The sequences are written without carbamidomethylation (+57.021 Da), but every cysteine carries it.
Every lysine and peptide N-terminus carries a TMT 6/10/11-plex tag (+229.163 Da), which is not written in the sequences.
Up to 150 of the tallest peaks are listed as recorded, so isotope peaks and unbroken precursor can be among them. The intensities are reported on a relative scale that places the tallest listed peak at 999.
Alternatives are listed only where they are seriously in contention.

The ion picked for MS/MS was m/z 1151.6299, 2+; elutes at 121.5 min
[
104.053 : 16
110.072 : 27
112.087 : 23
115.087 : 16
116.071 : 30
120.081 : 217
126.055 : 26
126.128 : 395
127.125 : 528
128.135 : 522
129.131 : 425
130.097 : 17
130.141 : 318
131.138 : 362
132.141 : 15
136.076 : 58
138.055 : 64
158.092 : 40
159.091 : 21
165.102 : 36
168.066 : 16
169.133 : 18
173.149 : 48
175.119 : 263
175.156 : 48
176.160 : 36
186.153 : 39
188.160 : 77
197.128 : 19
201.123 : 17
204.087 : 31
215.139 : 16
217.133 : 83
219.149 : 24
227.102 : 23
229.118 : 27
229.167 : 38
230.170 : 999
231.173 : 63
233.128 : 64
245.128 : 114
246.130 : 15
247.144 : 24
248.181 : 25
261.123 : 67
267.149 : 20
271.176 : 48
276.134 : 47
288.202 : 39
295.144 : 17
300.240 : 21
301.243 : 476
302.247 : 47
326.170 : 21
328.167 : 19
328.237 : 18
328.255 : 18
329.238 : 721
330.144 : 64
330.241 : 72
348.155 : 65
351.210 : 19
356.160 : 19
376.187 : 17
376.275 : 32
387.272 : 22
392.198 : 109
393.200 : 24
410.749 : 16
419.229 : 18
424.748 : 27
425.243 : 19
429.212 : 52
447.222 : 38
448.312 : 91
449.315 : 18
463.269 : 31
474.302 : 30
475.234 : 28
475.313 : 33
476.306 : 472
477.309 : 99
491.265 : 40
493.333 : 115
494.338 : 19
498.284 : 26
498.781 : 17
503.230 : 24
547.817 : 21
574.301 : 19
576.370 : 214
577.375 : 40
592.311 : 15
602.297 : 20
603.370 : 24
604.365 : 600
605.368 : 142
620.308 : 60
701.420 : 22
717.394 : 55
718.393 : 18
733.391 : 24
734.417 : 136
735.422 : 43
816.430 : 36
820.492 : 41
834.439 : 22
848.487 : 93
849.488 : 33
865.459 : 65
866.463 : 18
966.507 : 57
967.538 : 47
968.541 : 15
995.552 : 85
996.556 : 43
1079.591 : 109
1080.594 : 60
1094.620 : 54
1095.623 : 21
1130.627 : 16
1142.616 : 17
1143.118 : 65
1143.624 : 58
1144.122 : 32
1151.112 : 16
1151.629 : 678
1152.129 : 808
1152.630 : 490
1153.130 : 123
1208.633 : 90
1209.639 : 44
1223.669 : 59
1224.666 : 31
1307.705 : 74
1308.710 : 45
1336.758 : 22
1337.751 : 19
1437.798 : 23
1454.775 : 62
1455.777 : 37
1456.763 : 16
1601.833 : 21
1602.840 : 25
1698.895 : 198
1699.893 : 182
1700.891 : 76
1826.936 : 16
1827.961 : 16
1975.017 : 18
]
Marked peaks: 175.119: y1+ | 288.202: y2+ | 387.272: y3+ | 474.302: y4+ | 734.417: y6+ | 865.459: y7+ | 966.507: y8+ | 1079.591: y9+ | 1208.633: y10+ | 1307.705: y11+ | 1454.775: y12+ | 1601.833: y13+ | 1698.895: y14+ | 1826.936: y15+ | 329.238: b1+ | 476.306: b2+ | 604.365: b3+ | 701.420: b4+ | 848.487: b5+ | 995.552: b6+ | 1094.620: b7+ | 1223.669: b8+ | 1336.758: b9+ | 1437.798: b10+ | 158.092: y1-NH3+ | 271.176: y2-NH3+ | 717.394: y6-NH3+ | 301.243: a1+ | 448.312: a2+ | 576.370: a3+ | 820.492: a5+ | 1142.616: p-H2O++ | 1143.118: p-NH3++ | 1151.629: p++ | 197.128: int. LT-H2O | 201.123: int. VE-CO | 215.139: int. LT | 217.133: int. PF-CO | 219.149: int. FV-CO | 229.118: int. VE | 233.128: int. PY-CO | 245.128: int. PF | 247.144: int. FV | 261.123: int. PY | 267.149: int. FF-CO | 276.134: int. FQ | 295.144: int. FF | 330.144: int. PYS-H2O | 348.155: int. PYS | 376.187: int. FVE | 392.198: int. PFF | 447.222: int. PYSV | 491.265: int. PFFV | 620.308: int. PFFVE | 733.391: int. PFFVEL | 104.053: imm(M) | 112.087: imm(R-NH3) | 120.081: imm(F) | 136.076: imm(Y) | 230.170: intact tag | 126.128: reporter ion | 127.125: reporter ion | 128.135: reporter ion | 129.131: reporter ion | 130.141: reporter ion | 131.138: reporter ion | 132.141: reporter ion 13C | 231.173: intact tag 13C | 246.130: int. PF 13C | 302.247: a1+ 13C | 330.241: b1+ 13C | 393.200: int. PFF 13C | 449.315: a2+ 13C | 477.309: b2+ 13C | 577.375: a3+ 13C | 605.368: b3+ 13C | 718.393: y6-NH3+ 13C | 735.422: y6+ 13C | 849.488: b5+ 13C | 866.463: y7+ 13C | 996.556: b6+ 13C | 1080.594: y9+ 13C | 1095.623: b7+ 13C | 1143.624: p-NH3++ 13C | 1144.122: p-NH3++ 13C2 | 1152.129: p++ 13C | 1152.630: p++ 13C2 | 1153.130: p++ 13C3 | 1209.639: y10+ 13C | 1224.666: b8+ 13C | 1308.710: y11+ 13C | 1337.751: b9+ 13C | 1455.777: y12+ 13C | 1602.840: y13+ 13C | 1699.893: y14+ 13C | 1700.891: y14+ 13C2
Plausible peptides:
- VFQPFFVELTMPYSVIR: confident, 99%
Modifications: only the fixed ones | Chemical formula: C109[13C]4H169N22[15N]O26S | Error: +0.8 ppm | Share of listed intensity explained: 89% | Cleavages seen: 15 of 16 | Protein: Alpha-2-macroglobulin (A2M, Q7SIH1) | Residues: 790-806 | Organism: Bos taurus | Order not fixed by the main ion series: P12-Y13

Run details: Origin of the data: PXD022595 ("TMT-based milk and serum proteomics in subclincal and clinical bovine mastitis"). The sample was taken from Bos taurus. Recorded for this sample: material: serum. Protease for the digest: trypsin. Note that the instrument was Q Exactive.